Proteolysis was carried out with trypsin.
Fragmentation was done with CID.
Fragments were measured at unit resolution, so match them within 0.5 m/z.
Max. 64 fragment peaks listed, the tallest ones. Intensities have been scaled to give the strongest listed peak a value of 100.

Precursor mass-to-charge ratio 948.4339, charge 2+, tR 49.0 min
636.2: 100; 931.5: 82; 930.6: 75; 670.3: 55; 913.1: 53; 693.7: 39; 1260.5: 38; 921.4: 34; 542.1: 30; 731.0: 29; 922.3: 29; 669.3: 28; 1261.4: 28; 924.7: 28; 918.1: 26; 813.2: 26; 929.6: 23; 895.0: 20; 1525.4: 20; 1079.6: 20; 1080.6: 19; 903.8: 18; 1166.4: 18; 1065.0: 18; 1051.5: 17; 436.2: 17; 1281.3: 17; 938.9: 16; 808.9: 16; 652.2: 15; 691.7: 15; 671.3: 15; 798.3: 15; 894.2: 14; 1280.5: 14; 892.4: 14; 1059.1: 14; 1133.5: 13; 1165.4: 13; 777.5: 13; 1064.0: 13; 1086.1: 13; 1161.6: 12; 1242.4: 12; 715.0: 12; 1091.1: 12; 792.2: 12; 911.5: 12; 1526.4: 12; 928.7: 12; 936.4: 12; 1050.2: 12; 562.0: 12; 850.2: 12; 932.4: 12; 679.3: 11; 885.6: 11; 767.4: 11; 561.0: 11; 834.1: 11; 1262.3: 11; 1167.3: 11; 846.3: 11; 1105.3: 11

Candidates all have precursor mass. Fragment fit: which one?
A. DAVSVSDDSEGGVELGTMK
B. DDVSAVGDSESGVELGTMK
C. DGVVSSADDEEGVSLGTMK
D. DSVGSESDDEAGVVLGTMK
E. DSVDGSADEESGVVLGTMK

C
Counting the matched b and y ions gives 4 for A, 6 for B, 13 for C, 4 for D and 3 for E.

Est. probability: 0.99
Peak labels:
m/z 436.2: y4
m/z 636.2: y6
m/z 792.2: y8
m/z 846.3: b9
m/z 921.4: y9
m/z 1161.6: b12
m/z 1165.4: y11
m/z 1242.4: b13-H2O
m/z 1260.5: b13
m/z 1261.4: b13 M+1
m/z 1280.5: y12